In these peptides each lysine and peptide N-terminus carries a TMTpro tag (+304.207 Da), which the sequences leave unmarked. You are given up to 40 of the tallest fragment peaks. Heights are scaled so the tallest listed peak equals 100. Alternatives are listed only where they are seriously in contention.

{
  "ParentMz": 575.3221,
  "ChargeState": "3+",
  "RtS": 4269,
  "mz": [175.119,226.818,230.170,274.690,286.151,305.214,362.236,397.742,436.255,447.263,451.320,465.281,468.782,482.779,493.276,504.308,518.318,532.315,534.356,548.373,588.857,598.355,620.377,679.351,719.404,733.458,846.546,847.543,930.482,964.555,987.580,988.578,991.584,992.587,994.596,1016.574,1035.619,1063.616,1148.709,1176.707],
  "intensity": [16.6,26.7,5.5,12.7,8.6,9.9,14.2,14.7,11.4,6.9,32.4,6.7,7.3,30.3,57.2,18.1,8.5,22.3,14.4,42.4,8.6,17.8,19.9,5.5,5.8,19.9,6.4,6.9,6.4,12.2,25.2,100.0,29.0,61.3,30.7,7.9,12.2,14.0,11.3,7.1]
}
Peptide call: GMPPWGPVM[+15.9949]K
Confidence: 99%
Calculated mass: 1722.9447 Da
Explained intensity: 22%
Bonds covered: 5 of 9
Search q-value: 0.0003
From protein: Cytochrome-c oxidase fixP chain (fixP, Q6MK03)
Species: Bdellovibrio bacteriovorus
Order not fixed by the main ion series: P3-G6, P7-V8
Explained peaks: 305.214 intact tag, 362.236 b1, 397.742 y4^2+, 451.320 y1, 465.281 a2, 493.276 b2, 534.356 y2-64, 598.355 y2, 930.482 b6

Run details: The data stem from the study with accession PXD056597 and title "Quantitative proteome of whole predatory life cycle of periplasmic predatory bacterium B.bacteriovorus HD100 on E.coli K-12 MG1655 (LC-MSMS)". Species sampled: Bdellovibrio bacteriovorus HD100. The sample: strain: HD100 and K-12 MG1655; material: cell pellet; genotype: wild type; medium: Ca/HEPES buffer. Digest: trypsin. Note that the instrument was Orbitrap Fusion Lumos.